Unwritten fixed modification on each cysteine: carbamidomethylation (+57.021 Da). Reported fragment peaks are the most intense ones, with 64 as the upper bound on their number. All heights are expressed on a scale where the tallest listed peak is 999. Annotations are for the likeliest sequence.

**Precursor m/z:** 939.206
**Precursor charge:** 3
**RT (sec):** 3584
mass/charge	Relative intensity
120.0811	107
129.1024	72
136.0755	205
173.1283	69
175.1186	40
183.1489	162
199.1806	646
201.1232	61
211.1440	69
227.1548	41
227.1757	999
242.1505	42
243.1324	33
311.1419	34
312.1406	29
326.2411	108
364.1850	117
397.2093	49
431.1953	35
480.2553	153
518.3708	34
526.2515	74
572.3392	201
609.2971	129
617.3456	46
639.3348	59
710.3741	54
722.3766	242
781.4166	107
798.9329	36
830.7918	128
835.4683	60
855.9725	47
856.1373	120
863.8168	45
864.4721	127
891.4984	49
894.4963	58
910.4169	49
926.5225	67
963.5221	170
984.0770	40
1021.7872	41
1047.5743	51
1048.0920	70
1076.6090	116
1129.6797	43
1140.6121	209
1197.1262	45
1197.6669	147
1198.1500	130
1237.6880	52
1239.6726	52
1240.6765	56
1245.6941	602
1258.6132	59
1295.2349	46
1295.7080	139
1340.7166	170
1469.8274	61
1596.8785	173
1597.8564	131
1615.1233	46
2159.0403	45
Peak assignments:
* 175.1186 = y1 +R
* 480.2553 = y4 +SFA
* 609.2971 = y5 +E
* 722.3766 = y6 +L
* 835.4683 = y7 +I
* 963.5221 = y8 +Q
* 1076.6090 = y9 +I
* 1239.6726 = y10 +Y
* 1340.7166 = y11 +T
* 1596.8785 = y13 +QK
* 798.9329 = y13²⁺
* 926.5225 = y16²⁺ +AAI
* 1047.5743 = y18²⁺ +EL
* 1140.6121 = y20²⁺ +GE
* 1245.6941 = y22²⁺ +PL
* 830.7918 = y22³⁺
* 1295.2349 = y23²⁺ +V
* 863.8168 = y23³⁺
* 227.1757 = b2 +LI
* 326.2411 = b3 +V
* 518.3708 = b5-H2O
* 199.1806 = a2
* 183.1489 = internal PL-CO
* 211.1440 = internal PL
* 242.1505 = internal IQ
* 243.1324 = internal EL
* 397.2093 = internal PLGE
* 526.2515 = internal PLGEE
* 639.3348 = internal PLGEEL
* 120.0811 = immonium F
* 136.0755 = immonium Y
* 1240.6765 = y10 M+1
Candidate: LIVPLGEELAAIQKTYIQILESFAR (99%)
Modified residues: none | Calculated monoisotopic mass: 2814.5895 Da | Matched intensity: 68% | Bond coverage: 15 of 24 | Protein: Fanconi anemia group M protein (FANCM, Q8IYD8) | Protein positions: 289-313 | Taxon: Homo sapiens

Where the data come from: Derived from Homo sapiens. Enzyme: trypsin. Precursor fragmentation: HCD.